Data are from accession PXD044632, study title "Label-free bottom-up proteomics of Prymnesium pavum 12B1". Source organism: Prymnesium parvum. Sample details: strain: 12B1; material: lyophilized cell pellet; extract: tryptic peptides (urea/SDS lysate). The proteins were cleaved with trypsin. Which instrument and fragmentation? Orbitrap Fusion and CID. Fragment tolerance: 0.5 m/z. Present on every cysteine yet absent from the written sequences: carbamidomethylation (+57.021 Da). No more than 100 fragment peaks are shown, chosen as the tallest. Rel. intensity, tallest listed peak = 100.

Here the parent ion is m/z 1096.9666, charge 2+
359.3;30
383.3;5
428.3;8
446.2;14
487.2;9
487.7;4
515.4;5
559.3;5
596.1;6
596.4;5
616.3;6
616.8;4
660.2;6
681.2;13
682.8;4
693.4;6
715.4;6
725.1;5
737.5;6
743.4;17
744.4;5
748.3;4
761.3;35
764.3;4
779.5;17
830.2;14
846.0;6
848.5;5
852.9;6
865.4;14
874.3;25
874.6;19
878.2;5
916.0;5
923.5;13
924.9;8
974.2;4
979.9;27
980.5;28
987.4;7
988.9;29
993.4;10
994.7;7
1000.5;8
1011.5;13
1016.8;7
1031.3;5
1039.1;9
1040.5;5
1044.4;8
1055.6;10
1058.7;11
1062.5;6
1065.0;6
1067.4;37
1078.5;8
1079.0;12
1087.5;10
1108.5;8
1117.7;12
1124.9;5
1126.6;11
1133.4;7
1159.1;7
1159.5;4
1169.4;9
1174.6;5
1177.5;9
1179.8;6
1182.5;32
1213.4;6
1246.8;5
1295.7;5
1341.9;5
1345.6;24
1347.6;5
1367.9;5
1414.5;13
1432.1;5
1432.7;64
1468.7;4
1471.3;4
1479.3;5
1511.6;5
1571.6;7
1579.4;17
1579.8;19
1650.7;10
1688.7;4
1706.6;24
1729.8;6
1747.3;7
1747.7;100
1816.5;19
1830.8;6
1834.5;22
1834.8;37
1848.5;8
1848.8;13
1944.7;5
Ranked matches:
* SEQTPAFSYDSGGSYEQPSR | very high, 99%
PTMs: none
Mass error: -4.9 ppm
Share of listed intensity explained: 62%
Backbone bonds with an ion: 15 of 19
Source protein: Reactive oxygen species modulator 1 (AB1Y20_012756, A0AB34ILE9)
Protein's organism: Prymnesium parvum
Precursor neutral mass: 2191.919 Da
Order not fixed by the main ion series: S1-E2, G13-S14, P18-R20
Interpreted peaks:
* 1747.7 = y_16
* 1432.7 = y_13
* 1834.8 = b_17
* 1067.4 = y_10
* 761.3 = b_7
* 1182.5 = y_11
* 359.3 = y_3
* 988.9 = y_18(2+)
* 980.5 = y_9
* 979.9 = y_18-H2O(2+)
* 874.3 = y_16(2+)
* 1706.6 = b_16
* 1345.6 = y_12
* 1579.8 = y_14
* 779.5 = y_6
* 743.4 = b_7-H2O
* 446.2 = b_4
* 830.2 = b_8-H2O
* 865.4 = y_16-H2O(2+)
* 1414.5 = b_14
* 1011.5 = b_9
* 1848.8 = y_17
* 923.5 = y_8
* 1126.6 = b_10
* 1650.7 = y_15
* 993.4 = b_9-H2O
* 487.2 = y_4
* 1108.5 = b_10-H2O
* 428.3 = b_4-H2O
* 616.3 = y_5
* 1213.4 = b_11
* 1729.8 = y_16-H2O
* 1830.8 = y_17-H2O
* 515.4 = a_5
* 596.4 = b_6-H2O
* 1688.7 = b_16-H2O